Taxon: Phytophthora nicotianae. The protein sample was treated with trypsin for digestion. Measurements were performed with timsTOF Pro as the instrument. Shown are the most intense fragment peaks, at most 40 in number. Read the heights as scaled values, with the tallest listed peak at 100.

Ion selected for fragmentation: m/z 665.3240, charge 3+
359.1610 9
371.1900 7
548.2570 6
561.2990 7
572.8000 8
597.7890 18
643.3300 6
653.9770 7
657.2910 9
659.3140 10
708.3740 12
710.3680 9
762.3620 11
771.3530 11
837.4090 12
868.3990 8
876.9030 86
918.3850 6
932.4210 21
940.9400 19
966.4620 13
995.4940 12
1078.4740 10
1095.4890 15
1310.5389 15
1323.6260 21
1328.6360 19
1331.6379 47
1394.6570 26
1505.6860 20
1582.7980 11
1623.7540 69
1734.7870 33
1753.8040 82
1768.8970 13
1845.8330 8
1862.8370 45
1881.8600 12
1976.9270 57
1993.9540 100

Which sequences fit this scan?
LQETQAEVEEEFEKER (confidence 0.99)

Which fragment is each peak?
561.2990 y4+, 708.3740 y5+, 837.4090 y6+, 966.4620 y7+, 1095.4890 y8+, 548.2570 y8++, 597.7890 y9++, 1323.6260 y10+, 1394.6570 y11+, 1623.7540 y13+, 876.9030 y14++, 940.9400 y15++, 371.1900 b3+, 1078.4740 y8-NH3+, 1505.6860 y12-NH3+, 1734.7870 y14-H2O+, 868.3990 y14-NH3++, 1862.8370 y15-H2O+, 932.4210 y15-NH3++, 659.3140 parent-H2O+++, 1993.9540 parent+, 359.1610 int(QET)

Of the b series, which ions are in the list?
b3.

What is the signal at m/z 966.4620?
At m/z 966.4620 the ion is y7+, which denotes the last 7 residues (EEFEKER), charge 1+.

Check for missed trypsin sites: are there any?
The missed-cleavage count is 1, with no cut after K14.

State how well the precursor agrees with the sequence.
We calculate m/z 665.3165, so the error is +11.3 ppm.